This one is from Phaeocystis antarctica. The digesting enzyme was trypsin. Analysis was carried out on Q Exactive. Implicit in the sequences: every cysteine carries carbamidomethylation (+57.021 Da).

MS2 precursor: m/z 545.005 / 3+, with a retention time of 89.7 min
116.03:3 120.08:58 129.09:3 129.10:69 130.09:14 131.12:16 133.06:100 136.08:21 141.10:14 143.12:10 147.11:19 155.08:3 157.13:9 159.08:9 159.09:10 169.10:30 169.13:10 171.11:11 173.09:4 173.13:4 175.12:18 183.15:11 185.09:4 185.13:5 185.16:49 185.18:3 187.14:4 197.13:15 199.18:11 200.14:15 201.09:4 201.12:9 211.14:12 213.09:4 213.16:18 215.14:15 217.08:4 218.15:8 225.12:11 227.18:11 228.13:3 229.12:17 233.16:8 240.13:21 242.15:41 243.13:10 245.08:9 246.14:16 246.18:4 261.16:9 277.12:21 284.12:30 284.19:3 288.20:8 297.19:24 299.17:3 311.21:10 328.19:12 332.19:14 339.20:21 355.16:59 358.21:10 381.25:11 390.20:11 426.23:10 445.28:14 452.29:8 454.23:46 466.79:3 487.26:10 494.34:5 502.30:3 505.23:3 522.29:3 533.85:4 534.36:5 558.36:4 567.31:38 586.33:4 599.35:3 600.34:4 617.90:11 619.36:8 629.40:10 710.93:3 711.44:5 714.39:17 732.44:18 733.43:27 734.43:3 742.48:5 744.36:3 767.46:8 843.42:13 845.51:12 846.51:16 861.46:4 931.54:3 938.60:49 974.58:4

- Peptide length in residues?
  The peptide is 17 residues long.

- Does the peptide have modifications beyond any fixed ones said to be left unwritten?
  Negative.

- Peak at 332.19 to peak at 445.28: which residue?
  Subtraction gives 113.09, which matches the residue mass of leucine or isoleucine (L/I) (113.08).

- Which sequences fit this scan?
  VLDAPAKPVLAILGGAK (near certain, 99%)

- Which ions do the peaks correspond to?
  y1-H2O 129.10, y1-NH3 130.09, y1 147.11, a2 185.16, y2-H2O 200.14, y2-NH3 201.12, b2 213.16, y2 218.15, internal LGG 228.13, internal APA 240.13, internal DAP 284.12, internal PAK 297.19, internal LGGA 299.17, b3 328.19, y4 332.19, b7-H2O^2 339.20, internal DAPA 355.16, internal PVLA 381.25, y5 445.28, internal PVLAI 494.34, y11^2 533.85, y6 558.36, b6 567.31, y13^2 617.90, y7 629.40, y15^2 710.93, y8 742.48, y10 938.60

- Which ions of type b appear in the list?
  b2, b3 and b6.

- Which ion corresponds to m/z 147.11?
  The signal at m/z 147.11 corresponds to y1, namely the last residue (K), charge 1+.